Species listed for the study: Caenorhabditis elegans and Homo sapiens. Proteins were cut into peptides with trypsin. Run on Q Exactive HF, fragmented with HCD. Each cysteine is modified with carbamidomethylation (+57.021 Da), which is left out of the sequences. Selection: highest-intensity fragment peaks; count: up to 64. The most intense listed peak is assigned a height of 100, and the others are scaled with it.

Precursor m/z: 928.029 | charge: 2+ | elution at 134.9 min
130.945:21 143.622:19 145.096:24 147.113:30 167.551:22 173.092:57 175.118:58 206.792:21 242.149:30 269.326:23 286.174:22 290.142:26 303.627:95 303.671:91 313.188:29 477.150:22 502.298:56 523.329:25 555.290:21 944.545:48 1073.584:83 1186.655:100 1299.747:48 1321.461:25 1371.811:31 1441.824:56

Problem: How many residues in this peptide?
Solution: The peptide has 17 residues.

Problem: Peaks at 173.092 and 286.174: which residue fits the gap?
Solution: Gap: 113.082 | Match: leucine or isoleucine (L/I) | Residue mass: 113.084

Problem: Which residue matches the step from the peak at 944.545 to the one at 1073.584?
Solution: That is a gap of 129.039, so it matches glutamate (E) (residue mass 129.043).

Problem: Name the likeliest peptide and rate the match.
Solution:
* TALQAALLETLLDLVDR (near certain, 99%)

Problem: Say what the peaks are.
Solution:
m/z 145.10: a2
m/z 173.09: b2
m/z 175.12: y1
m/z 242.15: int(LQ)
m/z 286.17: b3
m/z 290.14: y2
m/z 313.19: int(ALQ)
m/z 502.30: y4
m/z 944.55: y8
m/z 1073.58: y9
m/z 1186.66: y10
m/z 1299.75: y11
m/z 1441.82: y13

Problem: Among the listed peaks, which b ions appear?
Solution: b2 and b3.

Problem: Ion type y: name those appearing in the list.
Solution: y1, y2, y4, y8, y9, y10, y11 and y13.